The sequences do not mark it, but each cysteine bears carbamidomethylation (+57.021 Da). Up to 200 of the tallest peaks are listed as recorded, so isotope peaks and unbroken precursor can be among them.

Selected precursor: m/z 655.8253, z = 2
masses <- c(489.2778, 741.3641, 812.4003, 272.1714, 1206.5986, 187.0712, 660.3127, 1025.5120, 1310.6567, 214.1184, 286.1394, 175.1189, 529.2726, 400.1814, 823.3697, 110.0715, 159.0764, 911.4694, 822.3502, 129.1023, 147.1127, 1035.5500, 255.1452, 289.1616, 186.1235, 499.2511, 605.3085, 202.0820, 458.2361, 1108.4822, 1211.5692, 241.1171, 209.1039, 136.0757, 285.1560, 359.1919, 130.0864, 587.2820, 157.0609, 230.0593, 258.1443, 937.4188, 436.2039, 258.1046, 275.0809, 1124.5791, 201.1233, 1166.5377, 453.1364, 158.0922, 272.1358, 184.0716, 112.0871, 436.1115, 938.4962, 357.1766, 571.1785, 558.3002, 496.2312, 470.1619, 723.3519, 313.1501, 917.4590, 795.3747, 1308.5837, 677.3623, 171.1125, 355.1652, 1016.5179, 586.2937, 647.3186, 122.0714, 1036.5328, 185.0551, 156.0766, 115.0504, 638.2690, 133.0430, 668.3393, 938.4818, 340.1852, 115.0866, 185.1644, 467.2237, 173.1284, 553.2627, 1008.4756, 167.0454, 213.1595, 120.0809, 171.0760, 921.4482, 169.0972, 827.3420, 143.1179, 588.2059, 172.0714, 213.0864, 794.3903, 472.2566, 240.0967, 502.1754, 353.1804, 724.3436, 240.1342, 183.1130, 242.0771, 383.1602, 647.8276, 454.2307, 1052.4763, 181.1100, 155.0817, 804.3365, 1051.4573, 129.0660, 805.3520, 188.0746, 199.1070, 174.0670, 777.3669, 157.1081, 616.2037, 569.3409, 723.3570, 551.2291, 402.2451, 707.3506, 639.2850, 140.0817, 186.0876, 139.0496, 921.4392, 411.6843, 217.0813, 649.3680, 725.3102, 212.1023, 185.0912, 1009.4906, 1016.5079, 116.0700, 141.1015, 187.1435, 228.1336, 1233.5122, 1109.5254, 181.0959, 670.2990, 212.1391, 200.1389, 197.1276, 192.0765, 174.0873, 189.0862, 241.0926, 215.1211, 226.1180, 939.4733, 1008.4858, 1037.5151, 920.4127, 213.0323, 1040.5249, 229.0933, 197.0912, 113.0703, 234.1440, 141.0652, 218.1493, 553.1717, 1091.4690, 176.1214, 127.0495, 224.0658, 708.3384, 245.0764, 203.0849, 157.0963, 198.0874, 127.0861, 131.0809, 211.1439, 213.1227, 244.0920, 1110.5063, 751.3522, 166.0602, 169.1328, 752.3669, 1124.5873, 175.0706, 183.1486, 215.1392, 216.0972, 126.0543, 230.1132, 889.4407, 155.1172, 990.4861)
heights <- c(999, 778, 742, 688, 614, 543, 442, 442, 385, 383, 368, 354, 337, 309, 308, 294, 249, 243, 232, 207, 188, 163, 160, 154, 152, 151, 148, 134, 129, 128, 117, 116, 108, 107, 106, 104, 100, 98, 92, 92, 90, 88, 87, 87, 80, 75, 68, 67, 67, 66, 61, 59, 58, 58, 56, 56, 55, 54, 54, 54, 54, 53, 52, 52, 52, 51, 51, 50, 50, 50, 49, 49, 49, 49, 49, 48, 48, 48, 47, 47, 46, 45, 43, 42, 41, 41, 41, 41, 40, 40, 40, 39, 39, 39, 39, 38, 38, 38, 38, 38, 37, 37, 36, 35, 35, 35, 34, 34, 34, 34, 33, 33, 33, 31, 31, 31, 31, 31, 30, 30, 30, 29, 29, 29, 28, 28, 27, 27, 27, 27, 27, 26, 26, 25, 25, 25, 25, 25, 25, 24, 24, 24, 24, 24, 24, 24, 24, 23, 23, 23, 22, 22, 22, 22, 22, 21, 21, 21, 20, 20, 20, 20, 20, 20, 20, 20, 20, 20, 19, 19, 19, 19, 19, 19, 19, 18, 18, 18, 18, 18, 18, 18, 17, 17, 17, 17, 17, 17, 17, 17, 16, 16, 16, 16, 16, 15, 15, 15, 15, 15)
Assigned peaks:
110.0715,imm. H
112.0871,imm. R-NH3
143.1179,int(AV-CO)
157.1081,y(1)-H2O
158.0922,y(1)-NH3
159.0764,a(2)
171.1125,int(AV)
173.1284,int(SI-CO)
175.1189,y(1)
176.1214,y(1) iso1
181.1100,int(AH-CO)
183.1130,int(SI-H2O)
186.1235,int(VN-CO)
187.0712,b(2)
188.0746,b(2) iso1
200.1389,int(IN-CO)
201.1233,int(SI)
209.1039,int(AH)
214.1184,int(VN)
215.1211,int(VN) iso1
228.1336,int(IN)
258.1443,a(3)
272.1358,y(2)-NH3
285.1560,int(AVN)
286.1394,b(3)
289.1616,y(2)
383.1602,b(4)-NH3
400.1814,b(4)
402.2451,y(3)
489.2778,y(4)
499.2511,b(5)
553.2627,b(6)-NH3
586.2937,y(5)-H2O
587.2820,y(5)-NH3
647.3186,precursor-NH3++
707.3506,b(7)
723.3519,y(6)-H2O
724.3436,y(6)-NH3
741.3641,y(6)
794.3903,y(7)-H2O
795.3747,y(7)-NH3
805.3520,b(8)-NH3
812.4003,y(7)
911.4694,y(8)
1008.4858,y(9)-NH3
1009.4906,y(9)-NH3 iso1
1025.5120,y(9)
1124.5791,y(10)
ID: DAVNVAHN[Deamidated]SINR, 99%
Modified residues: deamidation on N8
Elemental formula: C53H87N19O20
Error: -1.1 ppm
Share of listed intensity explained: 45%
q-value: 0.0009
Precursor neutral mass: 1309.636 Da
Residues whose order the peaks leave open: D1-A2

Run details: The study covers Spodoptera frugiperda and Trichoplusia ni. Sample details: strain: Sf21; material: cells; extract: tryptic peptides, high pH reversed-phase prefractionated; method: MaxQuant Andromeda peak list, HCD FTMS. For digestion, trypsin was used. The software merged each recognised isotope cluster into one peak at charge 1.